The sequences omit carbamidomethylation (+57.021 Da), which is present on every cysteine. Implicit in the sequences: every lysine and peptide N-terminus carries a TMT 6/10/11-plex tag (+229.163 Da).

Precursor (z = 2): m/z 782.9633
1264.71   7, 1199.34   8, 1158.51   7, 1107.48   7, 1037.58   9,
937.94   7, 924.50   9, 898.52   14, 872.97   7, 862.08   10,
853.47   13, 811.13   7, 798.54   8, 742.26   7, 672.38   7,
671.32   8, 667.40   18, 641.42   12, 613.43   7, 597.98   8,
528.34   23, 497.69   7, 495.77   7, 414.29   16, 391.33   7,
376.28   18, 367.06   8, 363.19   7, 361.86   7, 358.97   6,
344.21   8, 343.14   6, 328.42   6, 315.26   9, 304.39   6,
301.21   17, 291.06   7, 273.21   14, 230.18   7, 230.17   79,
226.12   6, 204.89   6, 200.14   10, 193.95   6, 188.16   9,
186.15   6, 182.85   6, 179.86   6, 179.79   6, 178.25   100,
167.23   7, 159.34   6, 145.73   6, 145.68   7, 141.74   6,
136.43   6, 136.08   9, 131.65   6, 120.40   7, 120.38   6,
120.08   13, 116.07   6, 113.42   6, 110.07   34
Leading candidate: ALNLAADYQK
Certainty: 0.99
Competing matches: none close
Chemical formula: C65[13C]8H119N15[15N]2O20
Theoretical neutral mass: 1563.9026 Da
Error: +6.0 ppm
Bond coverage: 7 of 9
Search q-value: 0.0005
Taxon: Desulfitobacterium hafniense
Order not shown by the fragments: A6-D7, Y8-Q9
Assignments:
imm Y 136.08
cleaved tag 230.17
a1 273.21
b1 301.21
y1 376.28
b2 414.29
b3 528.34
a4 613.43
b4 641.42
y3 667.40
y5 853.47
b7 898.52
y6 924.50
y7 1037.58
y9 1264.71

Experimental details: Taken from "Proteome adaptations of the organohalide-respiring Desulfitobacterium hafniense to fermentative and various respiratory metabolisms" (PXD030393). Sample species: Desulfitobacterium hafniense DCB-2. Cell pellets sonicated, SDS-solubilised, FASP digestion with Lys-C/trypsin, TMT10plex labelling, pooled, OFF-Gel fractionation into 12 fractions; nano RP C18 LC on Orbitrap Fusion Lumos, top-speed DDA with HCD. The sample: strain: DCB-2; material: cells; extract: OFF-Gel peptide fraction; fraction: 05. Proteins were subjected to digestion with trypsin. The spectra come from Orbitrap Fusion Lumos, and fragmentation was by HCD.